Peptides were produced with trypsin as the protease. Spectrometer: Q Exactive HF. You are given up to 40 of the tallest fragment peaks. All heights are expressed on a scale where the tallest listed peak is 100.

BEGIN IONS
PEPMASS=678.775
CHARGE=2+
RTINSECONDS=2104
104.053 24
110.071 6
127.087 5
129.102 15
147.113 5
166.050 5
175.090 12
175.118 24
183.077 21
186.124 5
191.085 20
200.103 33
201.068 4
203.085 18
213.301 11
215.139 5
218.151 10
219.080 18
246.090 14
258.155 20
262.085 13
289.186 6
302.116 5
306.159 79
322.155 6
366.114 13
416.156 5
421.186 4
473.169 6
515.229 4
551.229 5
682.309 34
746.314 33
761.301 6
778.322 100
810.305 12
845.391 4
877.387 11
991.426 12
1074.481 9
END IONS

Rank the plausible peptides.
* M[Oxidation]AM[Oxidation]NVPMEDMR, very high, 99%

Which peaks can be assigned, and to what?
- 778.322: y6
- 306.159: y2
- 175.118: y1
- 104.053: immonium M
- 191.085: a2
- 219.080: b2
- 262.085: internal M[Oxidation]N
- 366.114: b3
- 991.426: y8
- 877.387: y7
- 473.169: internal PMED
- 761.301: y6-NH3
- 302.116: b3-CH4SO
- 416.156: b4-CH4SO
- 421.186: y3
- 201.068: b2-H2O
- 515.229: b5-CH4SO

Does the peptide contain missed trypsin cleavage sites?
Count: 0.

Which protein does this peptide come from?
Serine--glyoxylate aminotransferase (SAMN04488557_3114, A0A1I7NRR5, Hyphomicrobium facile), residues 21 to 31.